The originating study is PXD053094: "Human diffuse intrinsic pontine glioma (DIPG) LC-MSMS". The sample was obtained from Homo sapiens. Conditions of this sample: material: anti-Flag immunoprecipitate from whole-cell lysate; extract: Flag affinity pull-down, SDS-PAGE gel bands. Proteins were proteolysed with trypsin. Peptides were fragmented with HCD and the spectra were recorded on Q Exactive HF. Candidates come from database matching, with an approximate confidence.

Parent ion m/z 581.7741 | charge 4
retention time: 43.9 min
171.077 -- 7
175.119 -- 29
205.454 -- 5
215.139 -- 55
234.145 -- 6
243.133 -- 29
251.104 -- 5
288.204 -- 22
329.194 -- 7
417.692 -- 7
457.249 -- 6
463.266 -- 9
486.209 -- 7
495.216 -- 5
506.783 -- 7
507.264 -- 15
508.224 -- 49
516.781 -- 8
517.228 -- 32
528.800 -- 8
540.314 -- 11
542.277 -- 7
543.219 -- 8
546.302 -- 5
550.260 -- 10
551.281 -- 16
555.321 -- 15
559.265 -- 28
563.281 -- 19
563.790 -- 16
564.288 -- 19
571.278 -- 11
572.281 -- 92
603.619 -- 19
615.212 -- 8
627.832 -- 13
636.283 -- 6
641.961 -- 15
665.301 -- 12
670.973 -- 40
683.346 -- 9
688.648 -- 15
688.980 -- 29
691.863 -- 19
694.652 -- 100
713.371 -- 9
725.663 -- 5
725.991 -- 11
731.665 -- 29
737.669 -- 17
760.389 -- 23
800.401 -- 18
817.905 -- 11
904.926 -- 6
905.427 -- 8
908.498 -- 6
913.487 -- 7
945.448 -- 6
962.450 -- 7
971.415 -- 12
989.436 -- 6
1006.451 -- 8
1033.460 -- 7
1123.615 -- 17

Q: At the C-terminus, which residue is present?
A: It is arginine (R).

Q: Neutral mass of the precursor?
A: 2323.067 Da, i.e. (m/z − 1.00728) × 4.

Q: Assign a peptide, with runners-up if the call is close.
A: LEASDC[+71.0371]DHQQNSPTLERPGR 0.90

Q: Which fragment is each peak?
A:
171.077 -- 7 n/a
175.119 -- 29 y1
205.454 -- 5 y5(3+)
215.139 -- 55 a2
234.145 -- 6 n/a
243.133 -- 29 b2
251.104 -- 5 n/a
288.204 -- 22 n/a
329.194 -- 7 y3
417.692 -- 7 n/a
457.249 -- 6 n/a
463.266 -- 9 y8(2+)
486.209 -- 7 n/a
495.216 -- 5 n/a
506.783 -- 7 y9(2+)
507.264 -- 15 y13(3+)
508.224 -- 49 int HQQN
516.781 -- 8 n/a
517.228 -- 32 n/a
528.800 -- 8 n/a
540.314 -- 11 n/a
542.277 -- 7 n/a
543.219 -- 8 n/a
546.302 -- 5 n/a
550.260 -- 10 n/a
551.281 -- 16 n/a
555.321 -- 15 n/a
559.265 -- 28 n/a
563.281 -- 19 n/a
563.790 -- 16 n/a
564.288 -- 19 n/a
571.278 -- 11 n/a
572.281 -- 92 n/a
603.619 -- 19 y15(3+)
615.212 -- 8 n/a
627.832 -- 13 y11(2+)
636.283 -- 6 n/a
641.961 -- 15 y16(3+)
665.301 -- 12 n/a
670.973 -- 40 y17(3+)
683.346 -- 9 y12-NH3(2+)
688.648 -- 15 n/a
688.980 -- 29 n/a
691.863 -- 19 y12(2+)
694.652 -- 100 y18(3+)
713.371 -- 9 n/a
725.663 -- 5 n/a
725.991 -- 11 n/a
731.665 -- 29 n/a
737.669 -- 17 y19(3+)
760.389 -- 23 y13(2+)
800.401 -- 18 n/a
817.905 -- 11 y14(2+)
904.926 -- 6 y15(2+)
905.427 -- 8 y15(2+) isotope
908.498 -- 6 y8-NH3
913.487 -- 7 n/a
945.448 -- 6 n/a
962.450 -- 7 y16(2+)
971.415 -- 12 n/a
989.436 -- 6 b17-H2O(2+)
1006.451 -- 8 n/a
1033.460 -- 7 n/a
1123.615 -- 17 n/a

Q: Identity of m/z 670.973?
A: m/z 670.973 is identified as y17(3+), representing the last 17 residues (SDCDHQQNSPTLERPGR), charge 3+.

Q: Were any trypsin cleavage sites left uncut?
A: No.

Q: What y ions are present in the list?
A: y1, y3, y5, y8, y9, y11, y12, y13, y14, y15, y16, y17, y18 and y19.

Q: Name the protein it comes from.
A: Nicotinamide/nicotinic acid mononucleotide adenylyltransferase 1 (NMNAT1, Q9HAN9), residues 106 to 125.